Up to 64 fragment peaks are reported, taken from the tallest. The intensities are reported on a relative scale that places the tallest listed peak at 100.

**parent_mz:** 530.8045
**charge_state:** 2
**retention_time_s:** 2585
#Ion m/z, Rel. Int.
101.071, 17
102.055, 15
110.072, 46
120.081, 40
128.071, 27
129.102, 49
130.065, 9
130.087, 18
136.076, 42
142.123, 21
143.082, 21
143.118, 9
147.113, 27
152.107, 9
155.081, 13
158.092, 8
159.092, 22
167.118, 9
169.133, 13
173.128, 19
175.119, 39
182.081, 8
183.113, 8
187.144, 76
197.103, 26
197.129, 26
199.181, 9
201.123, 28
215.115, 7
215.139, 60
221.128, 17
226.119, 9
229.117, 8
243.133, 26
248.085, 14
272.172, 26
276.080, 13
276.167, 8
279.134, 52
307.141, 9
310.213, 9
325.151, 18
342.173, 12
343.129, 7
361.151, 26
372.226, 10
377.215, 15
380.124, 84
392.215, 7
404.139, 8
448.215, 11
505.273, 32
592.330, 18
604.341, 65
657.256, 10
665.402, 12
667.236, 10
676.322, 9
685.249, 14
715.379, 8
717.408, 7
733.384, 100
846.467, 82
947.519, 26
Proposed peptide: LTIEVQTTR
P(correct): 99%
Mods: none
Calculated mass: 1059.5924 Da
Matched intensity: 39%
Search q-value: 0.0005
Neutral mass: 1059.594 Da
Order taken from the database: none
Ions assigned: imm Q 101.071; imm E 102.055; y1-NH3 158.092; y1 175.119; a2 187.144; b2-H2O 197.129; b2 215.139; y2 276.167; b3-H2O 310.213; y3 377.215; y4 505.273; y5 604.341; y6-H2O 715.379; y6 733.384; y7 846.467; y8 947.519

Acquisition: Organism(s): Drosophila melanogaster. The peptides come from proteins digested with trypsin. Spectra from Q Exactive, fragmentation method HCD.